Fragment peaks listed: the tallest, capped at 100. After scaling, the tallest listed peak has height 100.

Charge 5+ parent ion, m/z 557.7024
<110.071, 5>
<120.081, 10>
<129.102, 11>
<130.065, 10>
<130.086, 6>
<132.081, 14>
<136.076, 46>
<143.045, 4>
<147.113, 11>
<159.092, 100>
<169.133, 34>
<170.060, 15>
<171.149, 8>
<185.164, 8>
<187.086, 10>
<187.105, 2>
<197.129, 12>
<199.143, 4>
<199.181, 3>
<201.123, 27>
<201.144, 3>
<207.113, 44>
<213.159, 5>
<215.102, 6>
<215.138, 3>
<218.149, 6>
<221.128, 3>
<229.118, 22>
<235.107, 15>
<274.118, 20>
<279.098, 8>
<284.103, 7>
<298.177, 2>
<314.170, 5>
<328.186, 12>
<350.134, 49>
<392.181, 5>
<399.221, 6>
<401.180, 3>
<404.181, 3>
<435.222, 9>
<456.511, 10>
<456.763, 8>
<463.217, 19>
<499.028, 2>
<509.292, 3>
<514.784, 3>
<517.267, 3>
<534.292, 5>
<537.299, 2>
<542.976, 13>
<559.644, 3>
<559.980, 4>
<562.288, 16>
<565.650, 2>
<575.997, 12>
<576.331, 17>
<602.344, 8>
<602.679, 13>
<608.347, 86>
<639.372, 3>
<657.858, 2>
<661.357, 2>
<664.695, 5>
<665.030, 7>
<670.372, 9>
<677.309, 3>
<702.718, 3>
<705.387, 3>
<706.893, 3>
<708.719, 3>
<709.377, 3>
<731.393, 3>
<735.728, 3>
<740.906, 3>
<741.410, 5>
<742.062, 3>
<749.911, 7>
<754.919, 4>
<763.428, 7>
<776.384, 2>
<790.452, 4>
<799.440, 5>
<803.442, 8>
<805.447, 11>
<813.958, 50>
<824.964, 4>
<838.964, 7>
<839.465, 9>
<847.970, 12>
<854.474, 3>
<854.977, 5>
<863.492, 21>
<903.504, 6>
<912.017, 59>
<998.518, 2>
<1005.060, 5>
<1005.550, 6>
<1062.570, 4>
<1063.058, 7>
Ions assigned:
- y1 +K, 147.113
- y2 +A, 218.149
- y5 +RQH, 639.372
- y8 2+ +FIE, 514.784
- y11 2+ +VRE, 706.893
- y12 2+ +L, 763.428
- y12 3+, 509.292
- y13 2+ +T, 813.958
- y13 3+, 542.976
- y14 2+ +V, 863.492
- y14 3+, 575.997
- y15 2+ +P, 912.017
- y15 3+, 608.347
- y16 2+ +W, 1005.060
- y16 3+, 670.372
- y17 2+ +D, 1062.570
- y17 3+, 708.719
- b2 +AY, 235.107
- b3 +D, 350.134
- b4 +L, 463.217
- b5 +V, 562.288
- b6 +V, 661.357
- b7 +D, 776.384
- y1-H2O, 129.102
- y1-NH3, 130.086
- y2-NH3, 201.123
- y12-NH3 2+, 754.919
- y14-NH3 2+, 854.977
- y15-NH3 2+, 903.504
- b14-H2O 2+, 805.447
- a2, 207.113
- a4, 435.222
- a5, 534.292
- internal-PV-CO, 169.133
- internal-VV-CO, 171.149
- internal-LV-CO, 185.164
- internal-PV, 197.129
- internal-VV, 199.143
- internal-LV, 213.159
- internal-VD, 215.102
- internal-TL, 215.138
- internal-DL, 229.118
- internal-YD, 279.098
- internal-PVT, 298.177
- internal-VVD, 314.170
- internal-DLV, 328.186
- internal-YDL, 392.181
- internal-VDW, 401.180
- H immonium, 110.071
- F immonium, 120.081
- Y immonium, 136.076
- W immonium, 159.092
- y14 3+ 13C, 576.331
Top candidate: AYDLVVDWPVTLVREFIERQHAK (firm, 99%)
Precursor error: -0.1 ppm
Matched intensity: 76%
Species: Mus musculus
Order not shown by the fragments: A1-Y2, V13-E15, F16-E18, R19-H21

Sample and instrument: Source species: Mus musculus. Sample conditions: genotype: wild type; material: heart; extract: integral membrane fraction (carbonate-extracted); time: adult. The protein sample was treated with trypsin for digestion.